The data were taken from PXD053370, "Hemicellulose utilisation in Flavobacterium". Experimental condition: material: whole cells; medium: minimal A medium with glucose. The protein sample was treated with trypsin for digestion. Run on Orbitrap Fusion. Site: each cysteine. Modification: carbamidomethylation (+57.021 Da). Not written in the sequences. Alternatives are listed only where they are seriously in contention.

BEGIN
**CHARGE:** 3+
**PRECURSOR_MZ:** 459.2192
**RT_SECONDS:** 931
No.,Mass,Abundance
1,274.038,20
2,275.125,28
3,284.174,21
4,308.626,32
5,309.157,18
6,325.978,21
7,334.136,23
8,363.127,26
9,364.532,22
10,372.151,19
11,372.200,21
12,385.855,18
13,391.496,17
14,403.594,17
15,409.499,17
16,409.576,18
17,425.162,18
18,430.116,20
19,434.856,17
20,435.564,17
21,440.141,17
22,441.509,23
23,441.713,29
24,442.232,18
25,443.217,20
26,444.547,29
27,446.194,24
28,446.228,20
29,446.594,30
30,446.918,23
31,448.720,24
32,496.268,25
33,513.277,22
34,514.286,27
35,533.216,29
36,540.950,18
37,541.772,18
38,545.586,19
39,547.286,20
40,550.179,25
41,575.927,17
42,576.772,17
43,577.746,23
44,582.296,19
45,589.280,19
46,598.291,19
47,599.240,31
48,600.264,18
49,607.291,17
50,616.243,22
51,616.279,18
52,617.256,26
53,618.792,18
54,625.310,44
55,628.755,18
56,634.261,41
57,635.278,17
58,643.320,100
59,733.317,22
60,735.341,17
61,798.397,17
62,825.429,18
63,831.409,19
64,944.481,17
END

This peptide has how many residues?
The peptide has 11 residues.

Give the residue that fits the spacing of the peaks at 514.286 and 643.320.
The match is glutamate (E): gap 129.034, residue mass 129.043.

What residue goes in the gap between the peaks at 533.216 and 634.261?
A gap of 101.045 fits threonine (T), residue mass 101.048.

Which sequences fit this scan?
* YMHTTVEMVHK, 0.99

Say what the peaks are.
mz,ion
284.174,y2
308.626,b5-H2O 2+
496.268,y4-H2O
514.286,y4
533.216,b4
598.291,y10-NH3 2+
616.243,b5-H2O
625.310,y5-H2O
634.261,b5
643.320,y5
825.429,y7-H2O
944.481,y8

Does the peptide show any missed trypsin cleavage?
Count: 0.

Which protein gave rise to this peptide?
Peptidase M42 (BWK62_08845, A0A246GAD4, Flavobacterium columnare), residues 325 to 335 (other genes whose proteins hold it: 3).

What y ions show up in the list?
y2, y4, y5 and y8.

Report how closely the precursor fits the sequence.
The computed m/z is 459.2214; the error is therefore -4.8 ppm.